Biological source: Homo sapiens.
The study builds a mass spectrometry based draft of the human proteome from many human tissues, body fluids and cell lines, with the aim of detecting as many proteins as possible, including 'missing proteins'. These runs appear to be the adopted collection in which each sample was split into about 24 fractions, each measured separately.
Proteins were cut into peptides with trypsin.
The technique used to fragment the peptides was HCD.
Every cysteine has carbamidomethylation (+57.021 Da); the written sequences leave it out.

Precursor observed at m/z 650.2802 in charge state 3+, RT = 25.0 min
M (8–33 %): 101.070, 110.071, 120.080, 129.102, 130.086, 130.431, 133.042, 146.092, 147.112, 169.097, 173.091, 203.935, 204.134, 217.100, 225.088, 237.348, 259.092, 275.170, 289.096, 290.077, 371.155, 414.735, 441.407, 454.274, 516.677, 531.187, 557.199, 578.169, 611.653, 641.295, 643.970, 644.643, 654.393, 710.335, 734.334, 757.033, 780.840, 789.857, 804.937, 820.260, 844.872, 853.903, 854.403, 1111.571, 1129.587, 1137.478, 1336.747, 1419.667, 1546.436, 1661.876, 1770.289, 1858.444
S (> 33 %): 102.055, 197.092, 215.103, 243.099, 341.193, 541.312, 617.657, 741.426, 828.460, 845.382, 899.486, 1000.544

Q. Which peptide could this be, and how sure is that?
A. (+42.01)-AEQCCEETASSISLHGK 0.99

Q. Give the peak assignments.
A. 101.070 = imm(Q); 102.055 = imm(E); 110.071 = imm(H); 129.102 = y1-H2O+; 130.086 = y1-NH3+; 133.042 = imm(C(cam)); 147.112 = y1+; 173.091 = internal-TA; 204.134 = y2+; 215.103 = a2+; 225.088 = b2-H2O+; 243.099 = b2+; 259.092 = internal-EE; 289.096 = internal-QC; 341.193 = y3+; 371.155 = b3+; 414.735 = y8++; 454.274 = y4+; 531.187 = b4+; 541.312 = y5+; 578.169 = internal-EQCC; 654.393 = y6+; 741.426 = y7+; 780.840 = y14-H2O++; 789.857 = y14++; 820.260 = b6+; 828.460 = y8+; 844.872 = y15-H2O++; 899.486 = y9+; 1000.544 = y10+; 1111.571 = y11-H2O+; 1129.587 = y11+